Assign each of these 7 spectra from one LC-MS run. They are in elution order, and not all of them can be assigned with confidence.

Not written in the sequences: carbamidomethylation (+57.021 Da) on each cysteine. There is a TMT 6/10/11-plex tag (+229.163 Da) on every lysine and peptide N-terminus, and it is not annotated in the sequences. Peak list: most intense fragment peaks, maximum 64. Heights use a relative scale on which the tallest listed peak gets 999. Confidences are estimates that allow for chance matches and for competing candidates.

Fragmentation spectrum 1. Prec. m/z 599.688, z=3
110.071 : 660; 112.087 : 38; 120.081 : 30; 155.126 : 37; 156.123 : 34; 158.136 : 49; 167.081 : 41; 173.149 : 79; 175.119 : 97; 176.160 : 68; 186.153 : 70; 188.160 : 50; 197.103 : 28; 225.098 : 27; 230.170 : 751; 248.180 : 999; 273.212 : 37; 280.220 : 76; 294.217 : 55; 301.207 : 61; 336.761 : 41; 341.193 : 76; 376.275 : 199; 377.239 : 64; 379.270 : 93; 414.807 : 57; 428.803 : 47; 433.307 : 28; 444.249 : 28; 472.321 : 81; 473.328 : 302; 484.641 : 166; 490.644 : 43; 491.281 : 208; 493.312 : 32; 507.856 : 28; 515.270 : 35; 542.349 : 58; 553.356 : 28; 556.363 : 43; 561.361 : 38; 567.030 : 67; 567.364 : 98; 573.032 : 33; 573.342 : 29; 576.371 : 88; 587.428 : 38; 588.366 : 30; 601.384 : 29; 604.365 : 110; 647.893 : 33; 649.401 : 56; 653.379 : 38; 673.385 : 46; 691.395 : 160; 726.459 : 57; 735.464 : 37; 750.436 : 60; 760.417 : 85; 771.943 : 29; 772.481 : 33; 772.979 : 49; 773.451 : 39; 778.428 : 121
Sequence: KLGVSVS(ph)PSRAR at M+2 (uncertain) or KLGVSVSPS(ph)RAR at M+2 (outside chance)
Neutral mass: 1796.042 Da (M+2 peak)
Assignments (first sequence):
230.170,intact tag
175.119,y1
379.270,b3++
472.321,b5++
726.459,b10-H3PO4++
294.217,b1++
428.803,b4++
556.363,b7-H3PO4++
112.087,Imm-R-NH3
587.428,b1

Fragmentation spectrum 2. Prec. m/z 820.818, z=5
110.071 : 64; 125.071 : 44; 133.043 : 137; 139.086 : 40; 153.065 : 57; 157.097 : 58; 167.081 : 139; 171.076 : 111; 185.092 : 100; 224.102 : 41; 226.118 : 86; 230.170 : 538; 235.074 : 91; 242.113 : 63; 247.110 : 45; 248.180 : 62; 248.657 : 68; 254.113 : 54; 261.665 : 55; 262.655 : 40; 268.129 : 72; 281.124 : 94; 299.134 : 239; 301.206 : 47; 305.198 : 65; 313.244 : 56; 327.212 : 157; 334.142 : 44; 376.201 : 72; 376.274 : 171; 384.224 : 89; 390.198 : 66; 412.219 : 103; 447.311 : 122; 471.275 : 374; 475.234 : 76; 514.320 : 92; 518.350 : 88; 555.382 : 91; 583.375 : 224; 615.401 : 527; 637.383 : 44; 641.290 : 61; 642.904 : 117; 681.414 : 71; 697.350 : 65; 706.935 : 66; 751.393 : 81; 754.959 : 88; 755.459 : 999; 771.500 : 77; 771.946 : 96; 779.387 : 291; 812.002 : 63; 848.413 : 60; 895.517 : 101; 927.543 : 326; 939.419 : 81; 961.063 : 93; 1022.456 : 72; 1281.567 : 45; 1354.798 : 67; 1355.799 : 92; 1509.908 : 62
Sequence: ATS(ph)PLCTSTASM(ox)VSSSPSTPSNIPQKPSQPAAK at M+1 (favoured) or AT(ph)SPLCTSTASM(ox)VSSSPSTPSNIPQKPSQPAAK at M+1 (outside chance)
Neutral mass: 4099.054 Da (M+1 peak)
Assignments (first sequence):
755.459,y10++
230.170,intact tag
615.401,y4
471.275,b3-H3PO4
927.543,y7
779.387,b5
299.134,internal PSN
583.375,internal PQK
376.274,y1
167.081,internal SP-H2O
133.043,Imm-C(cam)
447.311,y2
642.904,y8++
412.219,internal PSNI
895.517,internal PQKPSQ
185.092,internal SP
281.124,internal PSN-H2O
961.063,y14++
235.074,internal SM(ox)
518.350,y3
226.118,internal PQ
751.393,a5
939.419,b6
1022.456,b7-H2O
681.414,b5-H3PO4
706.935,y9++
812.002,y11++
1509.908,y10
157.097,internal SP-CO
301.206,b1
247.110,internal M(ox)V
1281.567,b10-H2O
334.142,internal SM(ox)V

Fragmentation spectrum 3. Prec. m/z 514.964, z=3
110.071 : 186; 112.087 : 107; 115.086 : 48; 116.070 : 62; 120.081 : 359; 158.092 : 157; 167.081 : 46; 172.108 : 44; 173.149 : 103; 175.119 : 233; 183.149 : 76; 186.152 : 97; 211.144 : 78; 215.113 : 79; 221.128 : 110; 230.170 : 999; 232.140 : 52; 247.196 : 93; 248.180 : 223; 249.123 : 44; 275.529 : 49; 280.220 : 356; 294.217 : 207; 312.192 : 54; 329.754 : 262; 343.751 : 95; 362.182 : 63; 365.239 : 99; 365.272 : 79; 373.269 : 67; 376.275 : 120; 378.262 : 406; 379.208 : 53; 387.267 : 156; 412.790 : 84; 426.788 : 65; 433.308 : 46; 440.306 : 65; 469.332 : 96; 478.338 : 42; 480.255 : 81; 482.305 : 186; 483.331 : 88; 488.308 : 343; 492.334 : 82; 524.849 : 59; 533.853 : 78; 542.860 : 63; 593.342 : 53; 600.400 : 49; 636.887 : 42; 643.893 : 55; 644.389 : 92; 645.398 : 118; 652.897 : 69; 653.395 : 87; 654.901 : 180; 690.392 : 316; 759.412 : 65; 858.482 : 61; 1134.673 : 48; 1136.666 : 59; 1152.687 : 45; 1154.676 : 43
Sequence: KVS(ph)PLTFGR (secure)
Modifications: phosphorylation on S3 | Neutral mass: 1541.870 Da | Residues whose order the peaks leave open: none
Assignments:
230.170,intact tag
378.262,b3-H3PO4++
120.081,Imm-F
690.392,y6
175.119,y1
294.217,b1++
482.305,precursor-H3PO4+++
158.092,y1-NH3
112.087,Imm-R-NH3
343.751,b2++
483.331,b5-H3PO4++
480.255,y4
215.113,y2-NH3
533.853,b6-H3PO4++
426.788,b4-H3PO4++
759.412,y7-H3PO4
362.182,y3-NH3
858.482,y8-H3PO4
312.192,internal PLT
379.208,y3
593.342,y5
232.140,y2

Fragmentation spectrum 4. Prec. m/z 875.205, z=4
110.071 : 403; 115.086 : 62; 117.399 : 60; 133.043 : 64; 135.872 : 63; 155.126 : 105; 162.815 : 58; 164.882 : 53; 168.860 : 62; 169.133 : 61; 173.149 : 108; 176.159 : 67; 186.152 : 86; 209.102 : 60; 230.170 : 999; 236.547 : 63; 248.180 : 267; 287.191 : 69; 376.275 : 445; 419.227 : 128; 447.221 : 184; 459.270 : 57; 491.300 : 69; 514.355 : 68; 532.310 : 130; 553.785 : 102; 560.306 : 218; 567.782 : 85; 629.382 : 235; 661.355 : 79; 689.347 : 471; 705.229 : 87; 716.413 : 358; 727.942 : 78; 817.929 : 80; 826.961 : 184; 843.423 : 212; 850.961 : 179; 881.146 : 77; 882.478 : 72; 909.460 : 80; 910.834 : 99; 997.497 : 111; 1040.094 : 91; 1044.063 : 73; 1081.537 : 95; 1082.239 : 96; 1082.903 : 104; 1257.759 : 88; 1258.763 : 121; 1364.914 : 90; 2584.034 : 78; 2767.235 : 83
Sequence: GCIEPGPGHWGELSRT(ph)PVPSKPQDK at M+1 (favoured) or GCIEPGPGHWGELS(ph)RTPVPSKPQDK at M+1 (outside chance)
Neutral mass: 3496.791 Da (M+1 peak)
Assignments (first sequence):
230.170,intact tag
689.347,b4
376.275,y1
110.071,Imm-H
716.413,y4
629.382,y7++
560.306,b3
843.423,b6
447.221,b2
532.310,a3
419.227,a2
1258.763,y7 M+1
997.497,b8
1040.094,y15-H3PO4++
1257.759,y7
567.782,b9++
661.355,a4
491.300,y2
287.191,b1
133.043,Imm-C(cam)

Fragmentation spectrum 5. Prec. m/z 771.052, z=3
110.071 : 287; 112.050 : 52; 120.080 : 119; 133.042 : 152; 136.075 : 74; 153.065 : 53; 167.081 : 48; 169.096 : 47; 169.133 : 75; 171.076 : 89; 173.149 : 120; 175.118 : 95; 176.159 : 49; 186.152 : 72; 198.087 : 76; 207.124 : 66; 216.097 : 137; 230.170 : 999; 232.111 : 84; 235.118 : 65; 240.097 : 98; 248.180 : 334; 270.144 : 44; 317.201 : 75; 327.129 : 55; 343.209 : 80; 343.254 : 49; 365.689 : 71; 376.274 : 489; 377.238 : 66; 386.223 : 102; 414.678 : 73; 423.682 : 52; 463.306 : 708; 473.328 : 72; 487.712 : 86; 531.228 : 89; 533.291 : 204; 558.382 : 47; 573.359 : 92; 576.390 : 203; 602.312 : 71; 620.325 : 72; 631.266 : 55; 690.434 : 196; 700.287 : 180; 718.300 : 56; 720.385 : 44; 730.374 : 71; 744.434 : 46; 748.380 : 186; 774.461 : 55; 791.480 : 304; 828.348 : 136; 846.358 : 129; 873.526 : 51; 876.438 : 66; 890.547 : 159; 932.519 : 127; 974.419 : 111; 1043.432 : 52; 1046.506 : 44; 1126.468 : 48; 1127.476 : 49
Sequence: SS(ph)FSQQSTCVVTNLSK (probable)
Modifications: phosphorylation on S2 | Neutral mass: 2310.134 Da | Residues whose order the peaks leave open: S2-F3, S7-V10
Assignments:
230.170,intact tag
463.306,y2
376.274,y1
791.480,y5
533.291,b3-H3PO4
576.390,y3
690.434,y4
748.380,b5-H3PO4
700.287,b4-H2O
890.547,y6
133.042,Imm-C(cam)
216.097,internal SQ
828.348,b5-H2O
846.358,b5
120.080,Imm-F
974.419,b6
386.223,b2-H3PO4
198.087,internal SQ-H2O
317.201,b1
620.325,b4-H3PO4
876.438,b6-H3PO4
718.300,b4
774.461,y5-NH3
631.266,b3
1043.432,b7-H2O
873.526,y6-NH3
558.382,y3-H2O

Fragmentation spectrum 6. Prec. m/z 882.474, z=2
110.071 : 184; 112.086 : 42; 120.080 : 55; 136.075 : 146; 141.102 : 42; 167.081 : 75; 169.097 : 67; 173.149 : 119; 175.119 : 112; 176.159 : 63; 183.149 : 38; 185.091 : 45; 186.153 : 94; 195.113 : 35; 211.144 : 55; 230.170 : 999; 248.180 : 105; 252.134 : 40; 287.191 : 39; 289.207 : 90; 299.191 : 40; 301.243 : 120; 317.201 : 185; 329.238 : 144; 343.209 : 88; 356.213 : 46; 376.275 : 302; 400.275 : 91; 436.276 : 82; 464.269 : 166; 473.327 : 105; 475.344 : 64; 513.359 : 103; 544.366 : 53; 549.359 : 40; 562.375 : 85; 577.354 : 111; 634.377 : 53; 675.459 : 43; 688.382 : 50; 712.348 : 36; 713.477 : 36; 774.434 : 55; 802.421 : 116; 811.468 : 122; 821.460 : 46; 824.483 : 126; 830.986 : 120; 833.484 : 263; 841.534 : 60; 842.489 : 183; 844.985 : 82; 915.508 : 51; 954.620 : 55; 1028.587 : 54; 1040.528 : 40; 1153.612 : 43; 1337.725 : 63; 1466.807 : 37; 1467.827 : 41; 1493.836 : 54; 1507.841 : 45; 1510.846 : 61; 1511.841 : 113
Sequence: SFLGT(ph)SGELSVK at M+1 (uncertain) or SFLGTS(ph)GELSVK at M+1 (uncertain)
Neutral mass: 1762.933 Da (M+1 peak)
Assignments (first sequence):
230.170,intact tag
376.275,y1
317.201,b1
464.269,b2
577.354,b3
289.207,a1
562.375,y3
436.276,a2
475.344,y2
120.080,Imm-F
634.377,b4
544.366,y3-H2O
675.459,y4
549.359,a3

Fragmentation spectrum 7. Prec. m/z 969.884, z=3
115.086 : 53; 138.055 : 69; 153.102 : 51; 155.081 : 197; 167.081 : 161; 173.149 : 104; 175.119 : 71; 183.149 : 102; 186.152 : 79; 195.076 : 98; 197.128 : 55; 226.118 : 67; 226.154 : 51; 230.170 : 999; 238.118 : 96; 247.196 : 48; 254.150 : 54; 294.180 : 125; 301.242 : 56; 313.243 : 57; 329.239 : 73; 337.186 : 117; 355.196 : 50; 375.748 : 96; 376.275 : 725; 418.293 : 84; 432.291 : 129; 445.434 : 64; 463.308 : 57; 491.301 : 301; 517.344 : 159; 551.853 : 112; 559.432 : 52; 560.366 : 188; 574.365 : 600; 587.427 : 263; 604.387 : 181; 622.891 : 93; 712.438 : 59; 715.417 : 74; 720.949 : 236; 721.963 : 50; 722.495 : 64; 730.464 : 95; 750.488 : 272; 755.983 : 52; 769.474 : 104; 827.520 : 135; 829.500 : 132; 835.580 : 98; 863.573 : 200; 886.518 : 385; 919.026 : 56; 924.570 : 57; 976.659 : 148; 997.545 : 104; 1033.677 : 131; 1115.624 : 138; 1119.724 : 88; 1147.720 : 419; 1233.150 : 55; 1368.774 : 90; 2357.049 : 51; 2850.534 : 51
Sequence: KYILGNPLT(ph)PGVTQGPQIDK at M+1 (secure)
Modifications: phosphorylation on T9 | Neutral mass: 2906.630 Da (M+1 peak) | Residues whose order the peaks leave open: L8-T9, P10-V12, T13-Q14, P16-Q17
Assignments:
230.170,intact tag
376.275,y1
574.365,b6++
1147.720,b6
886.518,y6
491.301,y2
750.488,b2
587.427,b1
720.949,b9-H3PO4++
863.573,b3
155.081,internal PG
604.387,y3
517.344,b5++
976.659,b4
1115.624,y8
829.500,y5
1033.677,b5
432.291,b3++
294.180,y3-NH3++
769.474,b10-H3PO4++
997.545,y7-NH3
835.580,a3
375.748,b2++
622.891,b7++
1368.774,y11
1119.724,a6
715.417,y4-NH3
226.118,internal PQ
722.495,a2
254.150,internal PGV
559.432,a1
355.196,internal PGVT

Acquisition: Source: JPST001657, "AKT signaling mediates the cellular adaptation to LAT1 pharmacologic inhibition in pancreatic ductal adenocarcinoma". This sample is of Homo sapiens origin. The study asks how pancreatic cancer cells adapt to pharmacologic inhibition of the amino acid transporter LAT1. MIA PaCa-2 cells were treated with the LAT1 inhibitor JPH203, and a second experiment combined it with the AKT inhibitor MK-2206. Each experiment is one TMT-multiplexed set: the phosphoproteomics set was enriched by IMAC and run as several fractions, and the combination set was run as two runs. Protease used: trypsin. What were the spectra measured on? Q Exactive.